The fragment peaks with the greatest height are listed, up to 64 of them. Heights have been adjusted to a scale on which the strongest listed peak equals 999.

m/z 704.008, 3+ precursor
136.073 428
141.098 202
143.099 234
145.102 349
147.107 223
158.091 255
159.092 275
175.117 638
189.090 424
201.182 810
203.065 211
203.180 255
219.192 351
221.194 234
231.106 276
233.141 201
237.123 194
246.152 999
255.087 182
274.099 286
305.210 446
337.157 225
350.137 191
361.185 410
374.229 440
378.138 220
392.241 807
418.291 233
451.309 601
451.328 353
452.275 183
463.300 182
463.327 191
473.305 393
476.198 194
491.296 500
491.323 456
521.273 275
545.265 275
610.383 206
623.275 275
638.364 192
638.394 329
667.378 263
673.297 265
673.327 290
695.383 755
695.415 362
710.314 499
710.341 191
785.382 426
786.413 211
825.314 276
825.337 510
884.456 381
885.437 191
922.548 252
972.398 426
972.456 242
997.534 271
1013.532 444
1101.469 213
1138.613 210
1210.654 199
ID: (+304.21)-SVFGLNSEFDSFDDAR
Certainty: 0.99
Molecular formula: C86[13C]7H136N23[15N]O32; Intensity explained: 35%; Cleavages seen: 13 of 15; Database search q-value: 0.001; Termini: one end was not made by the enzyme; Order taken from the database: L5-N6, F12-D13
Marked peaks:
136.073 428 unknown
141.098 202 unknown
143.099 234 unknown
145.102 349 unknown
147.107 223 unknown
158.091 255 y1-NH3+
159.092 275 unknown
175.117 638 y1+
189.090 424 unknown
201.182 810 unknown
203.065 211 unknown
203.180 255 unknown
219.192 351 unknown
221.194 234 unknown
231.106 276 unknown
233.141 201 unknown
237.123 194 unknown
246.152 999 y2+
255.087 182 unknown
274.099 286 unknown
305.210 446 unknown
337.157 225 unknown
350.137 191 internal FDS
361.185 410 y3+
374.229 440 unknown
378.138 220 unknown
392.241 807 b1+
418.291 233 unknown
451.309 601 unknown
451.328 353 unknown
452.275 183 unknown
463.300 182 unknown
463.327 191 a2+
473.305 393 b2-H2O+
476.198 194 unknown
491.296 500 unknown
491.323 456 b2+
521.273 275 unknown
545.265 275 unknown
610.383 206 a3+
623.275 275 y5+
638.364 192 unknown
638.394 329 b3+
667.378 263 unknown
673.297 265 unknown
673.327 290 unknown
695.383 755 unknown
695.415 362 b4+
710.314 499 y6+
710.341 191 unknown
785.382 426 unknown
786.413 211 unknown
825.314 276 unknown
825.337 510 y7+
884.456 381 unknown
885.437 191 unknown
922.548 252 b6+
972.398 426 y8+
972.456 242 unknown
997.534 271 unknown
1013.532 444 unknown
1101.469 213 y9+
1138.613 210 b8+
1210.654 199 unknown

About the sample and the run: Organism(s): Arachis hypogaea. Conditions of this sample: run type: fraction series; material: shell; extract: high-pH reversed-phase peptide fraction; itraq channels: mixed treatment conditions. The digest was prepared with trypsin. The data come from TripleTOF 5600.